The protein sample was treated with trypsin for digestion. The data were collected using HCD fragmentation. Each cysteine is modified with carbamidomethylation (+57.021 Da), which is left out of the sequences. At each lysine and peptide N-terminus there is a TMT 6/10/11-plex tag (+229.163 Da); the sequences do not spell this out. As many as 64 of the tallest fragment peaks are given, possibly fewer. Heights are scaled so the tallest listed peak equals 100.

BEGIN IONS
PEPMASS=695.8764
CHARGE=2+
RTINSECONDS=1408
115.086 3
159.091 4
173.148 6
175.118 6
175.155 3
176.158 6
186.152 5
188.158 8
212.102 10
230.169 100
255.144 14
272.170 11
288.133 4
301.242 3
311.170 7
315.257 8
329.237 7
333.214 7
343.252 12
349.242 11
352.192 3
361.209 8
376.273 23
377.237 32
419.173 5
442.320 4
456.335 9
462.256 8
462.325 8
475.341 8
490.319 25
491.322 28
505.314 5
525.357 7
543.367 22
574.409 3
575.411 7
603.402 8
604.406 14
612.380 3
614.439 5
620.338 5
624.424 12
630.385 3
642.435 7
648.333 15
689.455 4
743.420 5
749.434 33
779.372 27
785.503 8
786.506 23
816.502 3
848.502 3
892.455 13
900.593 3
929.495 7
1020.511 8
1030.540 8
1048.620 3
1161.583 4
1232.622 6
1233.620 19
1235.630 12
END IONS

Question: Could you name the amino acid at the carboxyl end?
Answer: It is arginine (R).

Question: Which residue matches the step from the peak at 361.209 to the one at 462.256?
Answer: It works out to 101.047, which fits threonine (T) (residue mass 101.048).

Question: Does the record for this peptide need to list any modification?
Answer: No.

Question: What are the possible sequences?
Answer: MTWMIQVPR
Estimated probability: 99%

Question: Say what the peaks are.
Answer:
y1 175.118
y2 272.170
y5 612.380
y6 743.420
y7 929.495
y8 1030.540
b1 361.209
b2 462.256
b3 648.333
b4 779.372
b5 892.455
b6 1020.511
y2-NH3 255.144
a1 333.214
a3 620.338
TWM internal 419.173
immonium W 159.091
cleaved tag 230.169

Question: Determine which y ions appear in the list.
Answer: y1, y2, y5, y6, y7 and y8.

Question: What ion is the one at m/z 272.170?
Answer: The signal at m/z 272.170 corresponds to y2, namely the last 2 residues (PR), charge 1+.